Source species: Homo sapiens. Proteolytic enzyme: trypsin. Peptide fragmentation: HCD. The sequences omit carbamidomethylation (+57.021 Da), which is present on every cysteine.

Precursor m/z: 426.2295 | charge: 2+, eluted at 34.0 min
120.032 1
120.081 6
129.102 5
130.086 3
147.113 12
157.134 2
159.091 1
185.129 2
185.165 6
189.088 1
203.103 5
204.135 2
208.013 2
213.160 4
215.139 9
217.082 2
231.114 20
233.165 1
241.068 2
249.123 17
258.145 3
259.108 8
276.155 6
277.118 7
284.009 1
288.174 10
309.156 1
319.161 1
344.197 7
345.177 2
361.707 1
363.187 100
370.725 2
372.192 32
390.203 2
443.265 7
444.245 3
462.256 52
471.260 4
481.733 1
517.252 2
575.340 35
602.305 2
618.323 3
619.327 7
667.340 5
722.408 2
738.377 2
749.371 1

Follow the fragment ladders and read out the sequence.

A precursor at m/z 426.2295 with charge 2+ means a neutral mass of 850.444 Da.

y series, C-terminal end first, starting from the mass of water plus a proton (19.018):
y1 147.113: +128.095 = K
y2 276.155: +129.042 = E
y3 363.187: +87.032 = S
y4 462.256: +99.069 = V
y5 575.340: +113.084 = L/I
y6 722.408: +147.068 = F
Delta (MH+ - last y): 129.04 = E

b ions in order from the N-terminus, measured from a proton (1.007):
b2 277.118: +276.111 = a gap that could be E + F
b3 390.203: +113.085 = L/I

The matching peptide is EFLVSEK; 850.444 Da is its calculated mass. The ladders do not distinguish L from I.

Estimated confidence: 99%
Peaks accounted for: F immonium (120.081), y1-H2O (129.102), y1-NH3 (130.086), y1 (147.113), internal-LV-CO (185.165), internal-SE-CO (189.088), internal-LV (213.160), internal-SE (217.082), a2 (249.123), y2-H2O (258.145), b2-H2O (259.108), y2 (276.155), b2 (277.118), y5^2 (288.174), y3-H2O (345.177), y6^2 (361.707), y3 (363.187), b3-H2O (372.192), b3 (390.203), y4-H2O (444.245), y4 (462.256), b4-H2O (471.260), y5 (575.340), y6 (722.408)